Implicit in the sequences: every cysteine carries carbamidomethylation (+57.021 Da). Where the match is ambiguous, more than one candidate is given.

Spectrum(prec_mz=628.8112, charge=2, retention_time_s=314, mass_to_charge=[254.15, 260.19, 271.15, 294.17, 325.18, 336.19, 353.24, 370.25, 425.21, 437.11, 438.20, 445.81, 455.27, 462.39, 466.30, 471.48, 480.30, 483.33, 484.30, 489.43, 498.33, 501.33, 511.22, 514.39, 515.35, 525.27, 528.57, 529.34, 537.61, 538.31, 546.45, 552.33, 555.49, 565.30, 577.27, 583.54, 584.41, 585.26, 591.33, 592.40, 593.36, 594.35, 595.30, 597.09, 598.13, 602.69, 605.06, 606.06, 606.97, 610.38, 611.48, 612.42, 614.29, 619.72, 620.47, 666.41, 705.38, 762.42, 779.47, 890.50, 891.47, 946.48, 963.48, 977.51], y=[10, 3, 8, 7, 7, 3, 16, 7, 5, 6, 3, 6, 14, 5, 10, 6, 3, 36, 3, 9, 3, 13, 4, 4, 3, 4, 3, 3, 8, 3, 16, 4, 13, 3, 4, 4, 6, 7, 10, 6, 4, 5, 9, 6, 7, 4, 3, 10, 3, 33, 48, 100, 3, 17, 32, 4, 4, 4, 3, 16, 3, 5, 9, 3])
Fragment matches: y5 at 552.33, y6 at 666.41, y9 at 963.48, b2 at 294.17, b4 at 462.39, b5 at 591.33, b6 at 705.38, b6^2+ at 353.24, b7 at 762.42, b8 at 890.50, b9 at 977.51, b9^2+ at 489.43, b10^2+ at 546.45, y9-NH3 at 946.48, parent-H2O^2+ at 619.72, b8 iso1 at 891.47
Assignment: RHPAENGKSNF, probability 99%
Modifications: none | Molecular formula: C53H81N19O17 | Calculated mass: 1255.6058 Da | Matched intensity: 21% | Cleavages seen: 8 of 10 | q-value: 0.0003 | Residues the ladder does not order: R1-H2, P3-A4

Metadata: Source organism: Homo sapiens. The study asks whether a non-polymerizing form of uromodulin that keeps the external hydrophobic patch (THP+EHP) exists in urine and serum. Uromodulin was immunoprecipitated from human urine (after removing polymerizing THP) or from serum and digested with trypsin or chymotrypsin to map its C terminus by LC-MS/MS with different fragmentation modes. Experimental condition: method: Orbitrap Fusion Lumos, chymotrypsin digest, CID. Enzyme used for proteolysis: chymotrypsin. Fragmentation was carried out by CID. Low-resolution MS/MS; allow 0.5 m/z on fragment masses.